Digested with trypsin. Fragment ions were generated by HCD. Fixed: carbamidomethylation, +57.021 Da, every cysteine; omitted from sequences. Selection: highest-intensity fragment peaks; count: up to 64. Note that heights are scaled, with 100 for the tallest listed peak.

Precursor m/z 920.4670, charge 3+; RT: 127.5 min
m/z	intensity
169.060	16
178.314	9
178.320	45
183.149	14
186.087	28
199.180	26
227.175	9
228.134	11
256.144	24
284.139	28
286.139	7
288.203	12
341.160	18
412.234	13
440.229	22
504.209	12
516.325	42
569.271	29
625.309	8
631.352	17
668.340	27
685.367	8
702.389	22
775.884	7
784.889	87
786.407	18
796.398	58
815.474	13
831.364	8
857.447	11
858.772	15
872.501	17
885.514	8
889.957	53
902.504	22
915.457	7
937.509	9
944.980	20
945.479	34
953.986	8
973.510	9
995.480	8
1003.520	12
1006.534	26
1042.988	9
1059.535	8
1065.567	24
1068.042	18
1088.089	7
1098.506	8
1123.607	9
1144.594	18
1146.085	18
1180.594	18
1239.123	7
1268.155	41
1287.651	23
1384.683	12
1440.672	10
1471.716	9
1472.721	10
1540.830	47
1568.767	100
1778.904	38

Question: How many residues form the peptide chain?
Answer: It has 26 residues.

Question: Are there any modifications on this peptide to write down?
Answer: No modifications to list.

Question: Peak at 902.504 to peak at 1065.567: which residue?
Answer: Subtraction gives 163.063, which matches the residue mass of tyrosine (Y) (163.063).

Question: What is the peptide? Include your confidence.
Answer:
  GQPWGVEVQPLPSGFDYSLADGGVRK (confidence 99%)

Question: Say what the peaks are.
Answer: y5 (516.325); y6 (631.352); y7 (702.389); y8 (815.474); y9 (902.504); y10 (1065.567); y11 (1180.594); y13 (1384.683); y14 (1471.716); y15 (1568.767); y15++ (784.889); y17 (1778.904); y17++ (889.957); y18++ (953.986); y19++ (1003.520); y20++ (1068.042); y22++ (1146.085); y23++ (1239.123); y24++ (1287.651); y24+++ (858.772); b2 (186.087); b6 (625.309); y7-NH3 (685.367); y15-H2O++ (775.884); y18-H2O++ (944.980); y18-NH3++ (945.479); y20-NH3++ (1059.535); b2-NH3 (169.060); internal VQ (228.134); internal PW-CO (256.144); internal PW (284.139); internal GVE (286.139); internal PWG (341.160); internal PWGV (440.229); internal PSGFD (504.209); internal PWGVE (569.271); internal PWGVEV (668.340); y14 isotope (1472.721)